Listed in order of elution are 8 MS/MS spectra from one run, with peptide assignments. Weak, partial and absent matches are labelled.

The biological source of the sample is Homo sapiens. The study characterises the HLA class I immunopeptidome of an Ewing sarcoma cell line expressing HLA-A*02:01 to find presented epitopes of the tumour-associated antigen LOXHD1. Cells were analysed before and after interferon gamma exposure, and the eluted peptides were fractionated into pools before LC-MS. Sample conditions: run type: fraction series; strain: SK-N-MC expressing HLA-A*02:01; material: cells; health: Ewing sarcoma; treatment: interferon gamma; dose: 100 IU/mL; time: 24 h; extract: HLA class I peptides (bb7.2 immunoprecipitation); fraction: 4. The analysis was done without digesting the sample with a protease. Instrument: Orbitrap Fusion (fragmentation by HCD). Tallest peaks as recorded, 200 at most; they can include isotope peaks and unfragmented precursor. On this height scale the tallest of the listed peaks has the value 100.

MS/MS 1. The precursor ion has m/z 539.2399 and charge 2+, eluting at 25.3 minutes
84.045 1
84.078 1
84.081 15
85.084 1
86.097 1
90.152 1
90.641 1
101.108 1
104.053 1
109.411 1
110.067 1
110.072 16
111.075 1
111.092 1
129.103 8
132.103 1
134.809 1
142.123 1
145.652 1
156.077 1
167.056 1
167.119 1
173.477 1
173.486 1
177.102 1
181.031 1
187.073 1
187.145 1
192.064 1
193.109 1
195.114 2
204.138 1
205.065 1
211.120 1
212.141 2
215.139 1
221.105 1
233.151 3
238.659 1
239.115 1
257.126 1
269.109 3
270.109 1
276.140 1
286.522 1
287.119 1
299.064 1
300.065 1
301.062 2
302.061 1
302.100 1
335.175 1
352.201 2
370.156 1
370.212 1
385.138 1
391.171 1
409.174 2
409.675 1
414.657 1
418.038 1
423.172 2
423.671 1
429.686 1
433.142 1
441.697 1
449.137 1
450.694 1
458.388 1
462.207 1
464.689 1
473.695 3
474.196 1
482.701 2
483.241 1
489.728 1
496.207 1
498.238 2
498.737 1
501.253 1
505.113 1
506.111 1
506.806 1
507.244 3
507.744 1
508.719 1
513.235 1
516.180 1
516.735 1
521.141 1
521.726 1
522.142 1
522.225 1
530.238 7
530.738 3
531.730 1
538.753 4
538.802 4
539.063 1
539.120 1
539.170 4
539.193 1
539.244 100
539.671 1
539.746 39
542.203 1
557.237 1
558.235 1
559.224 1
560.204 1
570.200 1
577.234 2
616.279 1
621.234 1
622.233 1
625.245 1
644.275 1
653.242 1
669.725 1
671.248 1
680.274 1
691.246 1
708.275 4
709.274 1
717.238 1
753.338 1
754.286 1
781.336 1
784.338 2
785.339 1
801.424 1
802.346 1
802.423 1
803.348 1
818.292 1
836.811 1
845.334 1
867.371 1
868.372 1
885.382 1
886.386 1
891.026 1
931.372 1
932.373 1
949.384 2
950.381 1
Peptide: KM(+15.99)GEDMHTI
Confidence: 99%
Not ruled out: none found
PTMs: oxidation on M2
Matched intensity: 77%
Species: Homo sapiens
Marked peaks:
539.244  prec++
539.746  prec++ 13C
110.072  immonium H
84.081  immonium K-NH3
530.238  prec-H2O++
708.275  b6
530.738  prec-H2O++ 13C
473.695  b8++
233.151  y2
507.244  prec-CH4SO++
269.109  int(MH)
423.172  b7++
577.234  b5
352.201  y3-H2O
212.141  b2-CH4SO
784.338  y7-H2O
949.384  y8
802.346  y7
845.334  b7
239.115  int(HT)
781.336  b7-CH4SO
644.275  b6-CH4SO
501.253  y4
885.382  y8-CH4SO
370.212  y3
483.241  y4-H2O
931.372  y8-H2O
86.097  immonium L/I
513.235  b5-CH4SO
132.103  y1
474.196  b8++ 13C
709.274  b6 13C
276.140  b2
507.744  prec-CH4SO++ 13C
449.137  int(M(+15.99)GED)
950.381  y8 13C
560.204  b5-NH3
370.156  int(MHT)
302.100  int(GED)
104.053  immonium M
785.339  y7-H2O 13C
423.671  b7++ 13C
221.105  int(HT-H2O)
85.084  immonium K-NH3 13C
205.065  int(M(+15.99)G)
464.689  b8-H2O++
101.108  a1
803.348  y7 13C
559.224  b5-H2O
886.386  y8-CH4SO 13C
616.279  y5
111.075  immonium H 13C
691.246  b6-NH3
414.657  b7-NH3++
84.045  immonium E-H2O
932.373  y8-H2O 13C
462.207  b4
433.142  int(GEDM)
211.120  int(HT-CO)
215.139  y2-H2O
187.073  int(GE)
270.109  int(MH) 13C

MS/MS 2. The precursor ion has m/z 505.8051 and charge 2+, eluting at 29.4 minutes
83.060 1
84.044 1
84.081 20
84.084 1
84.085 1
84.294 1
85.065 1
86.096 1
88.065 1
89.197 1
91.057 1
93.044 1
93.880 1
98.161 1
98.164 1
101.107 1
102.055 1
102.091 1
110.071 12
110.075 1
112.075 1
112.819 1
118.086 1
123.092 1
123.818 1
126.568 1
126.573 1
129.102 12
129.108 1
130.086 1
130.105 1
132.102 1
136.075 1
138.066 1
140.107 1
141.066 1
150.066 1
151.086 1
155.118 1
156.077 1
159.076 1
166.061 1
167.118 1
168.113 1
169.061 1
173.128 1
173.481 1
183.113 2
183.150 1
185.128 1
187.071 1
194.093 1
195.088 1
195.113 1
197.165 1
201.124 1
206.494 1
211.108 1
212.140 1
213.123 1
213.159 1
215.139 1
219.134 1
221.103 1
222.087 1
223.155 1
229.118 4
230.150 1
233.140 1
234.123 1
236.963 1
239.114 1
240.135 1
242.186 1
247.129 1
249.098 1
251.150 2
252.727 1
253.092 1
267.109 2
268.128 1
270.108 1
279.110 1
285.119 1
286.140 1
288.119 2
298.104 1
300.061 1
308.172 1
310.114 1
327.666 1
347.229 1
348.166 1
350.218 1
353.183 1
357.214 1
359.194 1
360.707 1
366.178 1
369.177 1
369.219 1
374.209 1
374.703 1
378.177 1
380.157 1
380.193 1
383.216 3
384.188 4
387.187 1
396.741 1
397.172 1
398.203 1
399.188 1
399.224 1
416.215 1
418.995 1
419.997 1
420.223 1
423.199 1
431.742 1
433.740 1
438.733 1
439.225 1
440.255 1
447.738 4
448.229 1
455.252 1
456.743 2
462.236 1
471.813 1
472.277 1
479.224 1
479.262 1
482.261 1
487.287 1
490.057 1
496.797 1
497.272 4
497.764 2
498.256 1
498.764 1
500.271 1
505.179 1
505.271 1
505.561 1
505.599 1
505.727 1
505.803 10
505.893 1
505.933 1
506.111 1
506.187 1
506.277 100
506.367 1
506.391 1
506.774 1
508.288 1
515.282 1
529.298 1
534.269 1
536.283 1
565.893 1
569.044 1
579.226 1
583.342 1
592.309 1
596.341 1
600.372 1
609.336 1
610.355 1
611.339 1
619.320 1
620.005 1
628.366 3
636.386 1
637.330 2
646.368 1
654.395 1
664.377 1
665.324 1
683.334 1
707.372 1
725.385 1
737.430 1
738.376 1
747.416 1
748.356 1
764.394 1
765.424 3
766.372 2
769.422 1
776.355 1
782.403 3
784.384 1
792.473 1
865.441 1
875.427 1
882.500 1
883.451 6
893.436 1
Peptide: no reliable match
Part of the spectrum fits: KTGEVLHEV [z=2] - y1 118.086, b2 230.150, y2 247.129, y3 384.188, b4 416.215, y4 497.272, b5 515.282, y5 596.341, b6 628.366, y6 725.385, b7 765.424, y7 782.403, y8 883.451

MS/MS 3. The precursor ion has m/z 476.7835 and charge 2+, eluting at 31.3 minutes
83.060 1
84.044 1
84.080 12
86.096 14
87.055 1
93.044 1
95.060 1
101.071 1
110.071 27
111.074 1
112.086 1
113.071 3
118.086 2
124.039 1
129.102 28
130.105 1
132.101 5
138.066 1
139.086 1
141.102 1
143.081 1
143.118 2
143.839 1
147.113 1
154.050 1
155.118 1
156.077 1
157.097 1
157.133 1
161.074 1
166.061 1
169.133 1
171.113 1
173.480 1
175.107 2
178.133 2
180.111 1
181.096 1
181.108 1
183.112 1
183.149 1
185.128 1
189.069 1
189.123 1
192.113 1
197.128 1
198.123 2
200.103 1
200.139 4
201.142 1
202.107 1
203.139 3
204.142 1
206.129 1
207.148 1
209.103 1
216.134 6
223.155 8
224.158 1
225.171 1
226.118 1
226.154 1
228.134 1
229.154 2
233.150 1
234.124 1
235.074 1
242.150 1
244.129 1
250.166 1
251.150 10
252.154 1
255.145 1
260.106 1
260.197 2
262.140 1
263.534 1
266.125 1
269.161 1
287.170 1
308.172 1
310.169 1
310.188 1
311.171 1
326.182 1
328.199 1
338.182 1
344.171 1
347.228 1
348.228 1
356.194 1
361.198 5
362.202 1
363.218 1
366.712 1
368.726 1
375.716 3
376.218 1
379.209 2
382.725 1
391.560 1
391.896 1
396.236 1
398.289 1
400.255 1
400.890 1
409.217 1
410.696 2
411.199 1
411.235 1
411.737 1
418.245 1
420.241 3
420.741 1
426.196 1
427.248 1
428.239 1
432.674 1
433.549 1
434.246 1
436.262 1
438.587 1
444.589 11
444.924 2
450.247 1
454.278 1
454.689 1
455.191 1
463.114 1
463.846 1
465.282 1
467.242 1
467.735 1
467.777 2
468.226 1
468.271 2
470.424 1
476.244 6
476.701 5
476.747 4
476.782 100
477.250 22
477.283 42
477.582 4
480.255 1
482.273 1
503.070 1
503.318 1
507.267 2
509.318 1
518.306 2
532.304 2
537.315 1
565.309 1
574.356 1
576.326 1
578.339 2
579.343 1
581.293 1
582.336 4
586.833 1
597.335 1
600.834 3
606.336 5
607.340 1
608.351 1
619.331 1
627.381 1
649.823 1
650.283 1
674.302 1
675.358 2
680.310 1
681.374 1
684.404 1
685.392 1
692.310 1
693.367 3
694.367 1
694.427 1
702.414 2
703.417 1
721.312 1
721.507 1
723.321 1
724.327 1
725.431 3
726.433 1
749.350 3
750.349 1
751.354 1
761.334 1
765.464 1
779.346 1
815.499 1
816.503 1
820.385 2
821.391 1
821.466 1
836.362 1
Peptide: HLQAGVSKL
Confidence: 99%
Not ruled out: none found
PTMs: none
Matched intensity: 54%
Species: Homo sapiens
Marked peaks:
476.782  prec++
477.283  prec++ 13C
110.071  immonium H
86.096  immonium L/I
84.080  immonium K-NH3
251.150  b2
223.155  a2
606.336  b6
132.101  y1
361.198  b3-H2O
693.367  b7
507.267  b5
260.197  y2
467.777  prec-H2O++
675.358  b7-H2O
702.414  y7
578.339  a6
468.271  prec-NH3++
379.209  b3
815.499  y8
347.228  y3
574.356  y6
228.134  int(AGV)
685.392  y7-NH3
607.340  b6 13C
450.247  b4
84.044  immonium Q-NH3
703.417  y7 13C
252.154  b2 13C
684.404  y7-H2O
694.367  b7 13C
821.466  b8
816.503  y8 13C
226.118  int(GVS-H2O)
338.182  b7-H2O++
244.129  int(GVS)
411.235  b8++
224.158  a2 13C
411.737  b8++ 13C
362.202  b3-H2O 13C
503.318  y5
111.074  immonium H 13C
356.194  int(QAGV)
579.343  a6 13C
348.228  y3 13C
101.071  immonium Q
Probably co-isolated: GMATKPLHV [z=2] - y1 118.086, b2 189.069, y2 255.145, b3 260.106, y4 465.282, y6 694.427, y7 765.464

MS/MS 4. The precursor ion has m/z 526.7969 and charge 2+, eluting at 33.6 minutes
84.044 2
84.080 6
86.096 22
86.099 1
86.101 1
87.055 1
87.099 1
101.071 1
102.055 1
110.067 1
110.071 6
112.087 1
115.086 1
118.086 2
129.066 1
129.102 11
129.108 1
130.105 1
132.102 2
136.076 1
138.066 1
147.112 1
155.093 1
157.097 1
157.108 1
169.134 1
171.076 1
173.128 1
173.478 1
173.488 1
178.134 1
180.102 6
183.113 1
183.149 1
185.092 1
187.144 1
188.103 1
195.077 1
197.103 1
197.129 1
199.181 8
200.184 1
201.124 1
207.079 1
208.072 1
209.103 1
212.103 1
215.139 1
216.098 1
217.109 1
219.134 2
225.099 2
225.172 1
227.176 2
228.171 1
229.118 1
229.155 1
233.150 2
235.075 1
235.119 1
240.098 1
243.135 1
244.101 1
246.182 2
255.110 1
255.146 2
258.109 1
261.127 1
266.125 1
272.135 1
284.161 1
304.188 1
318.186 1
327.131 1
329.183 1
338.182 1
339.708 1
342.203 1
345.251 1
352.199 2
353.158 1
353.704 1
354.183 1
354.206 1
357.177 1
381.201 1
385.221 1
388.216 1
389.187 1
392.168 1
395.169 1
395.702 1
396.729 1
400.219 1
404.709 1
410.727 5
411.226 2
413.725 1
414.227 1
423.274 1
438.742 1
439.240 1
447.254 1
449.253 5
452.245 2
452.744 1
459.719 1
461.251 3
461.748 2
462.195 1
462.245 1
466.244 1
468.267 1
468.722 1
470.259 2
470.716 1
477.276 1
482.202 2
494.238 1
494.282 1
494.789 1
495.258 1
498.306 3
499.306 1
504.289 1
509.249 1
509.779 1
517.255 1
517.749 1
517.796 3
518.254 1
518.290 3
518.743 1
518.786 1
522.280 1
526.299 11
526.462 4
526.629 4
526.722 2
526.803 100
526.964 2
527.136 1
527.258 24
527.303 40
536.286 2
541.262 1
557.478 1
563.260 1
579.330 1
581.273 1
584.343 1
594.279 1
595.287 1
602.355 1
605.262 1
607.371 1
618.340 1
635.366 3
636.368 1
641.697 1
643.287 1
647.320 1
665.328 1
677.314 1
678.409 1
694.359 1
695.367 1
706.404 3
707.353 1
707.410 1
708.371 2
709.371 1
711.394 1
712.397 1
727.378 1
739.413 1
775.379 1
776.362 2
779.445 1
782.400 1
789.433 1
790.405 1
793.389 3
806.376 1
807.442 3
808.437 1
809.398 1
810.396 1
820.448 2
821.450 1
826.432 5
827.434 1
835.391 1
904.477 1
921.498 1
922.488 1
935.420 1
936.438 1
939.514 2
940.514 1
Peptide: LLDRHANTI
Confidence: 99%
Not ruled out: none found
PTMs: none
Matched intensity: 24%
Species: Homo sapiens
Marked peaks:
86.096  immonium L/I
199.181  a2
110.071  immonium H
410.727  b7++
635.366  b5
518.290  prec-NH3++
461.251  b8++
517.796  prec-H2O++
706.404  b6
498.306  b4
227.176  b2
452.245  b8-H2O++
820.448  b7
470.259  y8++
461.748  b8++ 13C
233.150  y2
939.514  y8
411.226  b7++ 13C
132.102  y1
809.398  y7-NH3
353.704  b6++
678.409  a6
452.744  b8-H2O++ 13C
607.371  a5
318.186  b5++
821.450  b7 13C
694.359  y6-NH3
209.103  int(HA)
922.488  y8-NH3
707.410  b6 13C
329.183  y3-H2O
229.118  int(LD)
201.124  int(LD-CO)
711.394  y6
940.514  y8 13C
215.139  y2-H2O
216.098  int(NT)
385.221  int(LDR)
636.368  b5 13C
87.055  immonium N
618.340  b5-NH3
188.103  int(NT-CO)
200.184  a2 13C
354.206  b6++ 13C
112.087  immonium R-NH3
400.219  y4-H2O
921.498  b8
272.135  int(DR)
499.306  b4 13C
404.709  y7-H2O++
712.397  y6 13C
904.477  b8-NH3
342.203  b3
810.396  y7-NH3 13C
695.367  y6-NH3 13C
522.280  int(LDRH)
Probably co-isolated: LM(+15.99)QESPPHV [z=2] - y1 118.086, y2 255.146, b2 261.127, y3 352.199, b3 389.187, y4 449.253, y5 536.286, b5 605.262, y6 665.328, y7 793.389

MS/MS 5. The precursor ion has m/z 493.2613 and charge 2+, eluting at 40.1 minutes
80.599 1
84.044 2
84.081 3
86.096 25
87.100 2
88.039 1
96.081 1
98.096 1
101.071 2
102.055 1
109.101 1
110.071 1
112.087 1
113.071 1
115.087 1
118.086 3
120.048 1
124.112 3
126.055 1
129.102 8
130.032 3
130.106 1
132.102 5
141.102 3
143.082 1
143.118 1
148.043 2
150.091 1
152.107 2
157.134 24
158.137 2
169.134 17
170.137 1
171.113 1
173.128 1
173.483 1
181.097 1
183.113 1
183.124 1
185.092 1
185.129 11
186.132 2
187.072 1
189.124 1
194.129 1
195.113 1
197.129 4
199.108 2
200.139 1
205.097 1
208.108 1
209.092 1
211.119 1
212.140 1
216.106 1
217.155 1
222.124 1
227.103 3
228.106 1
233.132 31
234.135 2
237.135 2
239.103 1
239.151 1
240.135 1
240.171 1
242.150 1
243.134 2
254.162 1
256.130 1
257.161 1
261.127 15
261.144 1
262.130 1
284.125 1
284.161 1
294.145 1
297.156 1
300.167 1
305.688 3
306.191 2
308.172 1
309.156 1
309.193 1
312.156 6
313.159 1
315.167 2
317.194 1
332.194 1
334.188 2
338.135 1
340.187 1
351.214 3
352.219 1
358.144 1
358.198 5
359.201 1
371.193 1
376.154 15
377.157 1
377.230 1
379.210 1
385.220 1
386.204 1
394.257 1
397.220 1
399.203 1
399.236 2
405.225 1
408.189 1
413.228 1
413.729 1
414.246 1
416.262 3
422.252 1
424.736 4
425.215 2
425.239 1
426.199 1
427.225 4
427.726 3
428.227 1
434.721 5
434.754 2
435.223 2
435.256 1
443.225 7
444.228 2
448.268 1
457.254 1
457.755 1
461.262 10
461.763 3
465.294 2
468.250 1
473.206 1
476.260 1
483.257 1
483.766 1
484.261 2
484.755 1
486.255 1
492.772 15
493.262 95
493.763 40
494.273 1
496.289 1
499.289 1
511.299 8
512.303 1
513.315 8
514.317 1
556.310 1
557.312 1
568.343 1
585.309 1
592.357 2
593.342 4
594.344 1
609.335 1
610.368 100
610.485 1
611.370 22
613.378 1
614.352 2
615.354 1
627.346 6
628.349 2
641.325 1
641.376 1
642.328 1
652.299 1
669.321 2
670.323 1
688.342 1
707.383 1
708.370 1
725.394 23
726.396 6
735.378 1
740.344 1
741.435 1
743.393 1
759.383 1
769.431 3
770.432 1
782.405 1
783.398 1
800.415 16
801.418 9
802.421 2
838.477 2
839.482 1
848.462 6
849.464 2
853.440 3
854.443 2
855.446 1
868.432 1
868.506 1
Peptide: M(+15.99)IDPPRAAV
Confidence: 99%
Not ruled out: none found
PTMs: oxidation on M1
Matched intensity: 61%
Marked peaks:
610.368  y6
493.262  prec++
493.763  prec++ 13C
233.132  a2
86.096  immonium L/I
725.394  y7
611.370  y6 13C
261.127  b2
376.154  b3
461.262  prec-CH4SO++
513.315  y5
726.396  y7 13C
312.156  b3-CH4SO
434.721  b8++
593.342  y6-NH3
197.129  b2-CH4SO
461.763  prec-CH4SO++ 13C
416.262  y4
118.086  y1
351.214  int(PPR)
305.688  y6++
234.135  a2 13C
306.191  y6++ 13C
435.223  b8++ 13C
87.100  immonium L/I 13C
399.236  y4-NH3
838.477  y8
514.317  y5 13C
377.157  b3 13C
195.113  int(PP)
496.289  y5-NH3
257.161  y5++
112.087  immonium R-NH3
868.432  b8
594.344  y6-NH3 13C
88.039  immonium D
399.203  b7++
422.252  int(PPRA)
262.130  b2 13C
358.144  b3-H2O
189.124  y2
254.162  int(PR)
171.113  y2-H2O
115.087  int(AA-CO)
708.370  y7-NH3
839.482  y8 13C
143.082  int(AA)
707.383  y7-H2O
120.048  a1
313.159  b3-CH4SO 13C
473.206  b4
352.219  int(PPR) 13C
Probably co-isolated: ALGEKQPEL [z=2] - y1 132.102, b2 185.129, b3 242.150, y2 261.144, y3 358.198, b4 371.193, y4 486.255, b5 499.289, y5 614.352, b6 627.346, y6 743.393, y7 800.415, b8 853.440

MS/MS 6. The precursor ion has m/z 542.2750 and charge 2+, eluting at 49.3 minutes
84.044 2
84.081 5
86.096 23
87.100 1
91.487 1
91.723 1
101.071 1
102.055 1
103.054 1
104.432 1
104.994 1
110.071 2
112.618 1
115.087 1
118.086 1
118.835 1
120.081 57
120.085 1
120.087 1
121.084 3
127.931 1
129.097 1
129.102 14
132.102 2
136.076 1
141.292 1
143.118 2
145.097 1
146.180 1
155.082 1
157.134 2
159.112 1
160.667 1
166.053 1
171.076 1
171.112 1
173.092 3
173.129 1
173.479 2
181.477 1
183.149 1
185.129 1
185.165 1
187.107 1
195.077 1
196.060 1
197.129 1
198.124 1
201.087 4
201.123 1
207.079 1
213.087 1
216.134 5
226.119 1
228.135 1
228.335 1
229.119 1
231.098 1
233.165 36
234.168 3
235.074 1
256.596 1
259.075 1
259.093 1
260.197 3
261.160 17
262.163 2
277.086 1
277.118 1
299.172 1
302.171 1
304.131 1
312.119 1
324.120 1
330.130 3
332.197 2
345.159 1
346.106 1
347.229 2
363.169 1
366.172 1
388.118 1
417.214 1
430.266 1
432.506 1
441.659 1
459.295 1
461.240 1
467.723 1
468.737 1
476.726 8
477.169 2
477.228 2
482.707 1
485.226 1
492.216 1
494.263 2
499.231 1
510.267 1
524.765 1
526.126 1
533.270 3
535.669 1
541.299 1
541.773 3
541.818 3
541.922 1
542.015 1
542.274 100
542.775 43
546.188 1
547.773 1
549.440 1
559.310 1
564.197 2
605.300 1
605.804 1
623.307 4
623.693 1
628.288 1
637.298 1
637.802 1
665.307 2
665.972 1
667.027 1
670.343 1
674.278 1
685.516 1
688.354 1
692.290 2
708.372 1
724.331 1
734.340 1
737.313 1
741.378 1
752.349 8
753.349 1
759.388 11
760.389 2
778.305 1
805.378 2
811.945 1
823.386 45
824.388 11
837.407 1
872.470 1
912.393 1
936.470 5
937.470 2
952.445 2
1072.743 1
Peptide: FLAEEM(+15.99)SKL
Confidence: 99%
Not ruled out: none found
PTMs: oxidation on M6
Matched intensity: 83%
Species: Homo sapiens
Marked peaks:
542.274  prec++
120.081  immonium F
823.386  y7
542.775  prec++ 13C
233.165  a2
86.096  immonium L/I
261.160  b2
759.388  y7-CH4SO
824.388  y7 13C
752.349  y6
476.726  b8++
84.081  immonium K-NH3
936.470  y8
216.134  int(SK)
201.087  int(AE)
623.307  y5
260.197  y2
234.168  a2 13C
121.084  immonium F 13C
330.130  int(AEE)
533.270  prec-H2O++
173.092  int(AE-CO)
477.169  int(AEEM(+15.99))
760.389  y7-CH4SO 13C
477.228  b8++ 13C
347.229  y3
132.102  y1
952.445  b8
332.197  b3
262.163  b2 13C
494.263  y4
937.470  y8 13C
805.378  y7-H2O
157.134  int(LA-CO)
84.044  immonium E-H2O
102.055  immonium E
277.086  int(EM(+15.99))
734.340  y6-H2O
363.169  int(M(+15.99)SK)
185.129  int(LA)
259.075  int(EM(+15.99)-H2O)
461.240  b4
688.354  y6-CH4SO
753.349  y6 13C
198.124  int(SK-H2O)
259.093  int(EE)
87.100  immonium L/I 13C
605.300  y5-H2O
872.470  y8-CH4SO
559.310  y5-CH4SO
235.074  int(M(+15.99)S)
737.313  b6
467.723  b8-H2O++
430.266  y4-CH4SO
231.098  int(EE-CO)
468.737  y8++
345.159  int(M(+15.99)SK-H2O)
207.079  int(M(+15.99)S-CO)
492.216  int(EM(+15.99)SK)
312.119  int(AEE-H2O)

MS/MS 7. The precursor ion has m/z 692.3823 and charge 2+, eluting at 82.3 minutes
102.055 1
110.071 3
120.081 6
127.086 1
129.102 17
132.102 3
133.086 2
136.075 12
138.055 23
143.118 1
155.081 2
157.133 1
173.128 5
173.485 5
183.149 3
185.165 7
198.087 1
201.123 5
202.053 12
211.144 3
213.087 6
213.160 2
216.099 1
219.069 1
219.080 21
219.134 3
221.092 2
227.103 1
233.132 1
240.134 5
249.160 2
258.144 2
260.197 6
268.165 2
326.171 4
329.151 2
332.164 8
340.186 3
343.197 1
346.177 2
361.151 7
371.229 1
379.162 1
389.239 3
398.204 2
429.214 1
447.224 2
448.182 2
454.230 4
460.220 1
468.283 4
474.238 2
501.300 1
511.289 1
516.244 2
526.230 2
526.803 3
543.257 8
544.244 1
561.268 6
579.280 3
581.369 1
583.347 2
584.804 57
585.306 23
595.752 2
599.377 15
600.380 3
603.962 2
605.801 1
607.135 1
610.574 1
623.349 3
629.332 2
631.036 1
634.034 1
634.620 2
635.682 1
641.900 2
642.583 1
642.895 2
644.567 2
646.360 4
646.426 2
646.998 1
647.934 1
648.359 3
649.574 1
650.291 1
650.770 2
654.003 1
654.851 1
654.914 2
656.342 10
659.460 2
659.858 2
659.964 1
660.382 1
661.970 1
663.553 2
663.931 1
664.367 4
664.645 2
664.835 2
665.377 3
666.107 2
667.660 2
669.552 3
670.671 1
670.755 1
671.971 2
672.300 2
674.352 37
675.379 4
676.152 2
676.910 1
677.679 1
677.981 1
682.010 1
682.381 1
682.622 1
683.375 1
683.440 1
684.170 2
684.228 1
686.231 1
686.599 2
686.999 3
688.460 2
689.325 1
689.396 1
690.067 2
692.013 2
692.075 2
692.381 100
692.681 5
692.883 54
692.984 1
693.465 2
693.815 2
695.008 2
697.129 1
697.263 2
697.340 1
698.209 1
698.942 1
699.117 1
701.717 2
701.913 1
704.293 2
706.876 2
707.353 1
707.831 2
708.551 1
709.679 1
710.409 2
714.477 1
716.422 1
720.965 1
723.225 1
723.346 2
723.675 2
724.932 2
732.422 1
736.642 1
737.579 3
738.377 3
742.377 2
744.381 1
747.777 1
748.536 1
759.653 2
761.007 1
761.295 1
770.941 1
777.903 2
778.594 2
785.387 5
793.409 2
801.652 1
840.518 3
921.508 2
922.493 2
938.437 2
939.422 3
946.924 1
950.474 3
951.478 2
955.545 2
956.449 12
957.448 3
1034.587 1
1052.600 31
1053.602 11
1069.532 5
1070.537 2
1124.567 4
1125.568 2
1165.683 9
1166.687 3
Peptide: AM(+15.99)LPDLQPLEKL
Confidence: 99%
Not ruled out: none found
PTMs: oxidation on M2
Matched intensity: 38%
Species: Homo sapiens
Marked peaks:
692.381  prec++
692.883  prec++ 13C
1052.600  y9
219.080  b2
599.377  y5
1053.602  y9 13C
1165.683  y10
332.164  b3
260.197  y2
785.387  b7
454.230  int(PDLQ)
1124.567  b10
664.367  int(PDLQPL)
326.171  int(LPD)
468.283  int(PLEK)
340.186  int(PLE)
1166.687  y10 13C
132.102  y1
600.380  y5 13C
840.518  y7
526.803  y9++
389.239  y3
583.347  y10++
1125.568  b10 13C
955.545  y8
155.081  b2-CH4SO
526.230  b5-H2O
268.165  b3-CH4SO
710.409  y6-NH3
683.375  prec-H2O++
544.244  b5
660.382  prec-CH4SO++
429.214  b4
102.055  immonium E
371.229  y3-H2O
1034.587  y9-H2O
581.369  y5-H2O

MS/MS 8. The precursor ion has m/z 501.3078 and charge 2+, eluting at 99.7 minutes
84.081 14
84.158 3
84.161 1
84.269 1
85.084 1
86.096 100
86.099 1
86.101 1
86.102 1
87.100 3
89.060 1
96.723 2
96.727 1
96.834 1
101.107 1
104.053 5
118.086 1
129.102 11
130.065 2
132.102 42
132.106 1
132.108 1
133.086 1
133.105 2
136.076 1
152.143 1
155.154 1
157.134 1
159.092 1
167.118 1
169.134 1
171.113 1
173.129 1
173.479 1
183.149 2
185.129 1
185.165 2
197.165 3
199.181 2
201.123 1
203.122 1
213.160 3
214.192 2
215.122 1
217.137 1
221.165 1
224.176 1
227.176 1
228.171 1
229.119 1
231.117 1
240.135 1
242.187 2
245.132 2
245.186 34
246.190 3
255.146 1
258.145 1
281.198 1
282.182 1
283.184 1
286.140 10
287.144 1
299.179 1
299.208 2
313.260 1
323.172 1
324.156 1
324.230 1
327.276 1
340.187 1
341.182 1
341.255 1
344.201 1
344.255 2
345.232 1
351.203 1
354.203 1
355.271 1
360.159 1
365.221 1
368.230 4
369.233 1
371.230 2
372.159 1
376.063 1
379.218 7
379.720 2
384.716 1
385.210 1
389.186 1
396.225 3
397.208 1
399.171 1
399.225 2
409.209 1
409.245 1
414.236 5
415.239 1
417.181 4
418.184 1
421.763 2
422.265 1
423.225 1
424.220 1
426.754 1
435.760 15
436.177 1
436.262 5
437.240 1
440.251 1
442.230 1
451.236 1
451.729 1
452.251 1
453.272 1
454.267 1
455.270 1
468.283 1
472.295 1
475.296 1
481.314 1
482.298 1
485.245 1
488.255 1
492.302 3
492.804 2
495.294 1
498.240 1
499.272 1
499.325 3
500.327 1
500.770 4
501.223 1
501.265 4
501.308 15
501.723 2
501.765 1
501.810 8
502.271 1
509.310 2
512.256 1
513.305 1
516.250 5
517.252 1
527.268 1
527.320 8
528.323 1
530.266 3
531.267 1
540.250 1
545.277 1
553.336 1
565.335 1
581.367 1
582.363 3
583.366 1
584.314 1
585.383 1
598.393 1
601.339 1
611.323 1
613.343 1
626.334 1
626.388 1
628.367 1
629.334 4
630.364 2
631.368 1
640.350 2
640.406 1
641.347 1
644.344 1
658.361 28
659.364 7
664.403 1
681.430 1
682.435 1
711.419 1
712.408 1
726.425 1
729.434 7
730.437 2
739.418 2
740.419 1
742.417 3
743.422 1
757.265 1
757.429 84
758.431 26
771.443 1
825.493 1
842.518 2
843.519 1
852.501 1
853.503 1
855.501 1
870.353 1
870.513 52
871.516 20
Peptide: KLGDLMVLL
Confidence: 99%
Not ruled out: none found
PTMs: none
Matched intensity: 81%
Species: Homo sapiens
Marked peaks:
86.096  immonium L/I
757.429  b7
870.513  b8
132.102  y1
245.186  y2
658.361  b6
758.431  b7 13C
871.516  b8 13C
435.760  b8++
501.308  prec++
84.081  immonium K-NH3
286.140  int(LGD)
527.320  b5
501.810  prec++ 13C
729.434  a7
379.218  b7++
659.364  b6 13C
414.236  b4
104.053  immonium M
436.262  b8++ 13C
417.181  int(GDLM)
742.417  y7-H2O
246.190  y2 13C
492.302  prec-H2O++
499.325  a5
396.225  b4-H2O
213.160  int(VL)
630.364  a6
842.518  a8
185.165  int(VL-CO)
739.418  b7-H2O
214.192  a2
640.350  b6-H2O
379.720  b7++ 13C
344.255  y3
730.437  a7 13C
242.187  b2
399.225  int(LGDL)
299.208  b3
492.804  prec-H2O++ 13C
245.132  int(LM)
509.310  b5-H2O
528.323  b5 13C
217.137  int(LM-CO)
203.122  int(MV-CO)
344.201  int(LMV)
360.159  int(DLM)
743.422  y7-H2O 13C
231.117  int(MV)
415.239  b4 13C
229.119  int(DL)
224.176  b2-H2O
843.519  a8 13C
855.501  y8-H2O
426.754  b8-H2O++
641.347  b6-H2O 13C
287.144  int(LGD) 13C
631.368  a6 13C
201.123  int(DL-CO)
475.296  y4
852.501  b8-H2O
500.327  a5 13C
418.184  int(GDLM) 13C
740.419  b7-H2O 13C
397.208  b4-NH3
227.176  y2-H2O
101.107  a1
281.198  b3-H2O
171.113  int(LG)
282.182  b3-NH3
853.503  b8-H2O 13C